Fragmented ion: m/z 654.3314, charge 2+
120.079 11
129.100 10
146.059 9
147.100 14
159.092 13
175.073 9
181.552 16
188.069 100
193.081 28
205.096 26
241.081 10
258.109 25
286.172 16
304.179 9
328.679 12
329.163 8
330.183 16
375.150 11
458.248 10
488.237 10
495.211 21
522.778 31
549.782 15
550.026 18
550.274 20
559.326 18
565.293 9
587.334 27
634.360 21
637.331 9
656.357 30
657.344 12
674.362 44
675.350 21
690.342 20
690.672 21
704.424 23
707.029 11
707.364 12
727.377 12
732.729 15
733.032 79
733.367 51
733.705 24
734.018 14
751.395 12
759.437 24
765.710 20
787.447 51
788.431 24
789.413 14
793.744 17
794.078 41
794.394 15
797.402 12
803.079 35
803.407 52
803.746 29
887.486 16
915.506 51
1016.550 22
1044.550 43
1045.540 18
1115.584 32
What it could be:
* RFPSVSLQEASS 99%
Chemical formula: C56H90N16O20; Error: -2.7 ppm; Intensity explained: 29%; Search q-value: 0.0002; From protein: Proline-rich protein 4 (PRR4, Q16378); Location: 106-117; Taxon: Homo sapiens; Neutral mass: 1306.648 Da; Residues whose order the peaks leave open: R1-F2, P3-V5
Ions assigned: y(2) 193.081; b(2) 304.179; b(5) 587.334; b(6) 674.362; b(7) 787.447; b(8) 915.506; b(9) 1044.550; b(9)²⁺ 522.778; b(10) 1115.584; y(2)-H2O 175.073; y(4)-H2O 375.150; b(6)-H2O 656.357; b(6)-H2O²⁺ 328.679; b(10)-NH3²⁺ 549.782; a(9) 1016.550; F immonium 120.079

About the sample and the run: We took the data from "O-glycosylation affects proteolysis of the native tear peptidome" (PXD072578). Derived from Homo sapiens. Experimental condition: material: tear fluid; extract: endogenous peptides (10 kDa filtrate). The analysis was done without digesting the sample with a protease. Acquired on Orbitrap Eclipse with HCD.